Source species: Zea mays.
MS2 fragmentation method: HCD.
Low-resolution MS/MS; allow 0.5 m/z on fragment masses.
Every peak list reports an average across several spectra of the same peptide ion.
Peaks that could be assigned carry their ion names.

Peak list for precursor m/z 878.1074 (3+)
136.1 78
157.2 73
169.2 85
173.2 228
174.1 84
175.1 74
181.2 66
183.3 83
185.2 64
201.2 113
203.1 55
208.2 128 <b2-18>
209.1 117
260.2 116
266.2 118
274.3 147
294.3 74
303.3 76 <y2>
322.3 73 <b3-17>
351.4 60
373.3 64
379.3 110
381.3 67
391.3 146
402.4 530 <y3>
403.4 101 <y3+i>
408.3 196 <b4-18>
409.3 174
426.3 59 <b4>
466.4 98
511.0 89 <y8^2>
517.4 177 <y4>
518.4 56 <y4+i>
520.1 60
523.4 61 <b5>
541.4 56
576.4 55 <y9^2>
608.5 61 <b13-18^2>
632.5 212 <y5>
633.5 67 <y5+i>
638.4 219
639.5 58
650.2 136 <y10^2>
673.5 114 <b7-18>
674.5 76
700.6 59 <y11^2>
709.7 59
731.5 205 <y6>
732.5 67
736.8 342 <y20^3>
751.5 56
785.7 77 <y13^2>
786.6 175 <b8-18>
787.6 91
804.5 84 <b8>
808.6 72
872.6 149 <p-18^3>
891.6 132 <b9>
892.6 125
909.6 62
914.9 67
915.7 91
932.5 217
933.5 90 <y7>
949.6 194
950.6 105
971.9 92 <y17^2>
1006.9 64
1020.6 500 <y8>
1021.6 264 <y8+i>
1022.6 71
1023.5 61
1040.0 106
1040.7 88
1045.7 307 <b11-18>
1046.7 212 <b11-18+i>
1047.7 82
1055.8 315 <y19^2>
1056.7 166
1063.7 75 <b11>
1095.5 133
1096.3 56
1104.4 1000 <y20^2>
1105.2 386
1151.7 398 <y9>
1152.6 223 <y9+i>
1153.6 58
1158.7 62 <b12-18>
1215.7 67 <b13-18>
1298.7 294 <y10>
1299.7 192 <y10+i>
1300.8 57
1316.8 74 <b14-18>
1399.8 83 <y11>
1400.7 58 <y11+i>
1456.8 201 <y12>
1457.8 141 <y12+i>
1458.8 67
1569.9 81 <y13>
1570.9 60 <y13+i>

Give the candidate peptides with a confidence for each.
QPLSPPALSGDLGTFMSW(+15.99)VDDVRK
Estimated confidence: 98%
Other possibilities: none found